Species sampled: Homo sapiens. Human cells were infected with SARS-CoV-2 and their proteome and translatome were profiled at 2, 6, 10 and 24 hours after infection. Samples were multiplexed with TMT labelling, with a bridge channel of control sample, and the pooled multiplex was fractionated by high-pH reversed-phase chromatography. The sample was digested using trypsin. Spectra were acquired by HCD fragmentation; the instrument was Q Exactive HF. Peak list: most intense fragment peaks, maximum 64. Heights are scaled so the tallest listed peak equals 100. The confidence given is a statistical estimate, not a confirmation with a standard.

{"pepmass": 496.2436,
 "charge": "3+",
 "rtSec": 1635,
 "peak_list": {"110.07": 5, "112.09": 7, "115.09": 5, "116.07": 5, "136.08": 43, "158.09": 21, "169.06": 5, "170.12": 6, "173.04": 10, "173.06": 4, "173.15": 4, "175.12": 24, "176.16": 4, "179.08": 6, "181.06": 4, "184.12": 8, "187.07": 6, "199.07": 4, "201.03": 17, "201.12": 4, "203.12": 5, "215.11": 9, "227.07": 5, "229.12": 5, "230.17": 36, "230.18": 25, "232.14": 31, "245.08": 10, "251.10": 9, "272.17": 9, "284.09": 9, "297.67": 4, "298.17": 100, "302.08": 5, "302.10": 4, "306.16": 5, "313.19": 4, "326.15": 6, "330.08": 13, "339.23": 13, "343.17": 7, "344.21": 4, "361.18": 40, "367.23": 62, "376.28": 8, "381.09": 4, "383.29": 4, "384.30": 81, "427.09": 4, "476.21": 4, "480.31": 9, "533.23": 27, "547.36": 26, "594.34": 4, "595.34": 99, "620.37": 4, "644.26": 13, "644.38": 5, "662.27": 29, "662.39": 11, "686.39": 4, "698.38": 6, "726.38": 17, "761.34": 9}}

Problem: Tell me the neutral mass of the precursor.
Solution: 1485.709 Da, calculated as (m/z − 1.00728) × 3.

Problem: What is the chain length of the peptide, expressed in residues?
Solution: 11 residues long.

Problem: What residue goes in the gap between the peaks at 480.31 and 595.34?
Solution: With a residue mass of 115.03, aspartate (D) matches the gap of 115.03.

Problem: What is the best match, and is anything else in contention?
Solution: [TMT6plex]-HIDMVEGDEGR
Probability: 0.99

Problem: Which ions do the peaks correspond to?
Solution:
ion	m/z
imm(H)	110.07
imm(R-NH3)	112.09
y1-NH3	158.09
internal-EG-H2O	169.06
internal-GD	173.06
y1	175.12
b1^2	184.12
internal-EG	187.07
internal-ID-CO	201.12
y2-NH3	215.11
internal-DE-H2O	227.07
internal-ID	229.12
tag ion	230.17
y2	232.14
internal-DE	245.08
internal-EGD-H2O	284.09
b3^2	298.17
internal-EGD	302.10
a1	339.23
y3-H2O	343.17
y3	361.18
b1	367.23
y4	476.21
b2	480.31
y5	533.23
b3	595.34
y6-H2O	644.26
y6	662.27
a4	698.38
b4	726.38
y7	761.34

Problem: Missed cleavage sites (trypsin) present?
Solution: No missed cleavages.

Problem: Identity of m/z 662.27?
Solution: The ion y6 gives the peak at m/z 662.27; it corresponds to the last 6 residues (EGDEGR), charge 1+.

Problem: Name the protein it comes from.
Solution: Hexokinase-2 (HK2, P52789), residues 244 to 254.